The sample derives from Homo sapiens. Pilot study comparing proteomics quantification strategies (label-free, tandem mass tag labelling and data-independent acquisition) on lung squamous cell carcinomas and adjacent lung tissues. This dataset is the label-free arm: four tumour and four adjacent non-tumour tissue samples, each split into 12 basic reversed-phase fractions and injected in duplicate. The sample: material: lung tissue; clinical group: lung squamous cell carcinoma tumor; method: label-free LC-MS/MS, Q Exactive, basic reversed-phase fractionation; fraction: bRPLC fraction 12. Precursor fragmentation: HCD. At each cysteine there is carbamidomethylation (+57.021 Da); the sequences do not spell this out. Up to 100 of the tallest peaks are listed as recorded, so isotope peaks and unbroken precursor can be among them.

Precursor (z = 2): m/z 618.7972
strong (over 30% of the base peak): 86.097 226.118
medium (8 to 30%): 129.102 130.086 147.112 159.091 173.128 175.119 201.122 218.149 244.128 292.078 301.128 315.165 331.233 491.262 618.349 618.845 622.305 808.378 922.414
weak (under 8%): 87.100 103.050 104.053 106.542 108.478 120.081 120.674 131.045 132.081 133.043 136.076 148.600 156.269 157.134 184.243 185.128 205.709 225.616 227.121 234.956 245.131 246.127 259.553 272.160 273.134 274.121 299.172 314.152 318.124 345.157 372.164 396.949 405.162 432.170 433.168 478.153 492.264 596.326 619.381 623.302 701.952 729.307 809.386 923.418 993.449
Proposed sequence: (+43.01)-SLANWMCLAK
Match confidence: 0.99
Modified residues: carbamylation on the N-terminus
Mass error: +0.6 ppm
Bond coverage: 9 of 9
Peak labels: [(147.112, "y1 +K"), (218.149, "y2 +A"), (331.233, "y3 +L"), (491.262, "y4 +C"), (622.305, "y5 +M"), (808.378, "y6 +W"), (131.045, "b1 +(+43.01)-S"), (244.128, "b2 +L"), (315.165, "b3 +A"), (129.102, "y1-H2O"), (130.086, "y1-NH3"), (201.122, "y2-NH3"), (226.118, "b2-H2O"), (103.050, "a1"), (157.134, "LA-CO internal"), (185.128, "LA internal"), (246.127, "CL-CO internal"), (273.134, "NW-CO internal"), (274.121, "CL internal"), (292.078, "MC internal"), (299.172, "LAN internal"), (301.128, "NW internal"), (318.124, "WM internal"), (345.157, "CLA internal"), (372.164, "ANW internal"), (405.162, "MCL internal"), (432.170, "NWM internal"), (478.153, "WMC internal"), (86.097, "imm L/I"), (104.053, "imm M"), (133.043, "imm C(cam)"), (159.091, "imm W"), (87.100, "imm L/I M+1"), (227.121, "b2-H2O M+1"), (245.131, "b2 M+1"), (492.264, "y4 M+1"), (809.386, "y6 M+1")]